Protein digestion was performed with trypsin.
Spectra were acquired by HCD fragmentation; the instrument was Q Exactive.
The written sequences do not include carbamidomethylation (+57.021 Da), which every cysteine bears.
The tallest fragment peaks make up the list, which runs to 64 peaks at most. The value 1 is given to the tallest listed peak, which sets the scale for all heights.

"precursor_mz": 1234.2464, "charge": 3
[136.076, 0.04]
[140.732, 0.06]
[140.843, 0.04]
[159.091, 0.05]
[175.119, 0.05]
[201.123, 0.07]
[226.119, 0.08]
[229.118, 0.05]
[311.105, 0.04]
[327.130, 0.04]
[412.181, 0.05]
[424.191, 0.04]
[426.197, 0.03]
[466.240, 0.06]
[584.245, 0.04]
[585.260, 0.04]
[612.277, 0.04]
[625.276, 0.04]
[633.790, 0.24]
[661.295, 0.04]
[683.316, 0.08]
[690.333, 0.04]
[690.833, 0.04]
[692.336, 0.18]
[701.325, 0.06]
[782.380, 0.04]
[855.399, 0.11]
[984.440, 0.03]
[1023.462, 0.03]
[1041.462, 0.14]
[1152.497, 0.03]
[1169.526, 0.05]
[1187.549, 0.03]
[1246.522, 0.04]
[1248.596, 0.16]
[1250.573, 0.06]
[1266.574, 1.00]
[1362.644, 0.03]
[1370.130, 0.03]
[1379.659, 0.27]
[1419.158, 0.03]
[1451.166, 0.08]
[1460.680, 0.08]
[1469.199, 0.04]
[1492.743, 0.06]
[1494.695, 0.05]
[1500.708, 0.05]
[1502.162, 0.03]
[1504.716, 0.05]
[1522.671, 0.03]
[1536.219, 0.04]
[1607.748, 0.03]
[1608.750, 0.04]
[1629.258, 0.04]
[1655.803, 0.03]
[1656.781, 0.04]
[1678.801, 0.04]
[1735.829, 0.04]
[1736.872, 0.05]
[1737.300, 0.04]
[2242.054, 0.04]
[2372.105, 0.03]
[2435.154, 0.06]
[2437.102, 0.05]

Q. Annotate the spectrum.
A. y10 (1266.574) | y11 (1379.659) | y10^2+ (633.790) | y5 (692.336) | b11 (1248.596) | y8 (1041.462) | y6 (855.399) | b7-H2O (683.316) | b13 (1460.680) | y23^2+ (1451.166) | int. PQ (226.119) | a2 (201.123) | y3 (466.240) | b21 (2435.154) | b7 (701.325) | y12 (1492.743) | y9 (1169.526) | b2 (229.118) | int. PQGE (412.181) | y1 (175.119) | y24^2+ (1500.708) | immonium W (159.091) | y11^2+ 13C (690.833) | b15 (1678.801) | b14 13C (1608.750) | y26^2+ (1629.258) | int. M(ox)YI (424.191) | y11^2+ (690.333) | y9^2+ (585.260) | y25^2+ (1536.219) | b8-H2O (782.380) | immonium Y (136.076) | b6-H2O (612.277) | int. YM(ox) (311.105) | y10-NH3^2+ (625.276) | y7 (984.440) | y9-NH3 (1152.497) | y23-CH4SO^2+ (1419.158) | b5-H2O (426.197) | b18^2+ (1023.462) | b14 (1607.748) | y11-NH3 (1362.644) | y13 (1655.803)

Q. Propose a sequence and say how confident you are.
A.
* VEGGTWAVYERPN(deam)FAGYM(ox)YILPQGEYPEYQR - 0.95

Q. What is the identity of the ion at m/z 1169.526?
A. m/z: 1169.526 | Ion: y9 | Description: the last 9 residues (QGEYPEYQR), charge 1+